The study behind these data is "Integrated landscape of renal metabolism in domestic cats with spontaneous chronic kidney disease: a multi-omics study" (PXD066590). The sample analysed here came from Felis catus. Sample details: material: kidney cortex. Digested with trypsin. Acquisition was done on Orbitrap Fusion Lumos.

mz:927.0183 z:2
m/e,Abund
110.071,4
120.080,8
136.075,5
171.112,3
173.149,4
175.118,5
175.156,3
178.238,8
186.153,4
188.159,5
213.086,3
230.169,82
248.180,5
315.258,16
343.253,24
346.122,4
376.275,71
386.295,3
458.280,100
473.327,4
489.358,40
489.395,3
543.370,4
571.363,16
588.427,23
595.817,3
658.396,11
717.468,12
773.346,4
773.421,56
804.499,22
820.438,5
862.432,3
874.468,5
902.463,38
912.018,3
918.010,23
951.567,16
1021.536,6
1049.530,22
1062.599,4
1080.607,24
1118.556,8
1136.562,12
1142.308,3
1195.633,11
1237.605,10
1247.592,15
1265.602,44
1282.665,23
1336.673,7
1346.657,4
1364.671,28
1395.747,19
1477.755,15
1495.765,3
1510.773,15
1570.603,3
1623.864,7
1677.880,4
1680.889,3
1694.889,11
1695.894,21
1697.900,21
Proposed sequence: (tmt)-LDISDEFSEVIK(tmt)
Match probability: 99%
Mods: a TMT 6/10/11-plex tag on the N-terminus and a TMT 6/10/11-plex tag on K12
Monoisotopic mass: 1852.0235 Da
Mass error: -0.8 ppm
Intensity explained: 84%
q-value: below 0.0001
Precursor neutral mass: 1852.022 Da
Stretches of unproven order: none
Fragment ions:
120.080: F immonium
230.169: whole tag
315.258: a1
343.253: b1
376.275: y1
458.280: b2
489.358: y2
543.370: a3
571.363: b3
588.427: y3
658.396: b4
717.468: y4
773.421: b5
804.499: y5
874.468: a6
902.463: b6
918.010: precursor-H2O(2+)
951.567: y6
1021.536: a7
1049.530: b7
1062.599: y7-H2O
1080.607: y7
1118.556: b8-H2O
1136.562: b8
1195.633: y8
1237.605: a9
1247.592: b9-H2O
1265.602: b9
1282.665: y9
1336.673: a10
1346.657: b10-H2O
1364.671: b10
1395.747: y10
1477.755: b11
1510.773: y11